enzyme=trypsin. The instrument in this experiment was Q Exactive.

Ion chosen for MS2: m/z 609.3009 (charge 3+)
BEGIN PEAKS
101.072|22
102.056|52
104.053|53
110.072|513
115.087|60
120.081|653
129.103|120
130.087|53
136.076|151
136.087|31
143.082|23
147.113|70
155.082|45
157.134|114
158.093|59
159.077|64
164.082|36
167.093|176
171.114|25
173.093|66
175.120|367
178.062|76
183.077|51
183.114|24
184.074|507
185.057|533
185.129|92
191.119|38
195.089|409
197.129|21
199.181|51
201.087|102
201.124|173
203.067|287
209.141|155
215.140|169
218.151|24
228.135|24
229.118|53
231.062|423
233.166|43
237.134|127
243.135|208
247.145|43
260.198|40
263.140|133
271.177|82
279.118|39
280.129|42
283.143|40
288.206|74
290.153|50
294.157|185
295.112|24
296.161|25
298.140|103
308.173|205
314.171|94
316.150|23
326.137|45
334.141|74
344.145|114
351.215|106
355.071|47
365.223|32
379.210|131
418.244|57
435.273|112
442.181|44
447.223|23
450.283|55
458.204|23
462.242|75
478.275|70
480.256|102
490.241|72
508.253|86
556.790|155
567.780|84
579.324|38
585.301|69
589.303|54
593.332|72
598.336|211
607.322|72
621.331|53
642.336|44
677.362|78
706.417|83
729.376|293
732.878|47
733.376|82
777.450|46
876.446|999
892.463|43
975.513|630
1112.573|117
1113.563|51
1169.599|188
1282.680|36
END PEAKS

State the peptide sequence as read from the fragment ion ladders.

The precursor, m/z 609.3009 with charge state 3+, has neutral mass 1824.881 Da.

Reading the y ions from the C-terminus, with water plus a proton (19.018) as the start:
y1 175.120: +156.102 = R
y2 288.206: +113.086 = L/I
y3 435.273: +147.067 = F
y4 598.336: +163.063 = Y
y5 729.376: +131.040 = M
y6 876.446: +147.070 = F
y7 975.513: +99.067 = V
y8 1112.573: +137.060 = H
y9 1169.599: +57.026 = G
y10 1282.680: +113.081 = L/I
End of the y ladder to MH+: 543.21 = a gap (residues unknown)

Stepping through the b ions from the N-terminus, beginning from a proton (1.007):
b2 231.062: +230.055 = possibly D + D
b3 344.145: +113.083 = L/I

Between the cleavages of b 344.145 and y 1282.680, by the precursor mass: 200.07 = a gap (could be A + E, in either order)

Result: <230.055>L<200.07>LGHVFMYFLR, incomplete where a mass is shown. Any L could be I.

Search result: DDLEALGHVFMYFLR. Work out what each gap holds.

DD weighs 230.054, for the gap of 230.055.
EA weighs 200.080, for the gap of 200.07.
Peptide mass: 1824.887 Da (calculated).

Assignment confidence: high, 99%
Assigned peaks:
102.056,imm E
104.053,imm M
110.072,imm H
120.081,imm F
136.076,imm Y
157.134,int. AL-CO
158.093,y1-NH3
167.093,int. GH-CO
171.114,int. LG
173.093,int. EA-CO
175.120,y1
183.077,int. EA-H2O
185.129,int. AL
195.089,int. GH
201.087,int. EA
201.124,int. DL-CO
203.067,a2
209.141,int. HV-CO
215.140,int. LE-CO
229.118,int. DL
231.062,b2
237.134,int. HV
243.135,int. LE
247.145,int. VF
271.177,y2-NH3
279.118,int. FM
288.206,y2
294.157,int. GHV
295.112,int. MY
296.161,int. LEA-H2O
308.173,int. LGH
314.171,int. LEA
316.150,a3
326.137,b3-H2O
344.145,b3
379.210,int. ALGH
418.244,y3-NH3
435.273,y3
442.181,int. FMY
556.790,y8^2+
585.301,y9^2+
598.336,y4
677.362,y11^2+
729.376,y5
732.878,y12-H2O^2+
733.376,y12-NH3^2+
876.446,y6
975.513,y7
1112.573,y8
1169.599,y9
1282.680,y10